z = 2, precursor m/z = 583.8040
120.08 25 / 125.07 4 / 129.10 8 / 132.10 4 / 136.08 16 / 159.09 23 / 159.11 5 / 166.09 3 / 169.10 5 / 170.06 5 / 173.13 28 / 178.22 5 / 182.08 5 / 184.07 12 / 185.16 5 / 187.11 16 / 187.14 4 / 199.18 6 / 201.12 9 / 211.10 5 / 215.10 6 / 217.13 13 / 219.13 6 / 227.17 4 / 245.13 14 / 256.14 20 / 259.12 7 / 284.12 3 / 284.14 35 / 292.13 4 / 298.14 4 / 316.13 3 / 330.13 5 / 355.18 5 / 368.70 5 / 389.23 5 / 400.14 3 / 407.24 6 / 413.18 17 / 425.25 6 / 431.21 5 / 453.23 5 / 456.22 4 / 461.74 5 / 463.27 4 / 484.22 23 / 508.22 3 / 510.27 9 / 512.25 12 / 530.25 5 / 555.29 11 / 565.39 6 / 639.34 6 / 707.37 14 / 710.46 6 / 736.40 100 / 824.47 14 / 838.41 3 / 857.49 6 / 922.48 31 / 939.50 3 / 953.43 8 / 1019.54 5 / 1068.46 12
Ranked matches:
1) FPWPSLRTY (99%)
Molecular formula: C58H79N13O13; Precursor error: +1.2 ppm; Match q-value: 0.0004; From protein: E3 ubiquitin-protein ligase AMFR (AMFR, Q9UKV5); Position in protein: 9-17; Measured neutral mass: 1165.593 Da; Residues the ladder does not order: S5-T8
Peak assignments: y1 182.08, y5 639.34, y6 736.40, y6^2 368.70, y7 922.48, y7^2 461.74, y8 1019.54, y8^2 510.27, b2 245.13, b3 431.21, y7-17^2 453.23, a2 217.13, internal-SL-28 173.13, internal-SL 201.12, internal-PW-28 256.14, internal-PW 284.14, Imm-F 120.08, Imm-Y 136.08, Imm-W 159.09

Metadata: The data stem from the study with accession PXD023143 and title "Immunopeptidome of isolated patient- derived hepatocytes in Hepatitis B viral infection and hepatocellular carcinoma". The biological source of the sample is Homo sapiens. HLA-I immunoprecipitation from isolated hepatocytes; peptides eluted with 0.15% TFA, 10 kDa filtered, C18/HLB desalted; nanoLC (50 cm C18, 2 h gradient) on Orbitrap Fusion Lumos, positive mode, DDA with HCD fragmentation. Sample conditions: extract: HLA-I bound peptides (immunoprecipitation). The peptides were analyzed without enzymatic digestion. The instrument was Orbitrap Fusion Lumos, and the fragmentation method was HCD.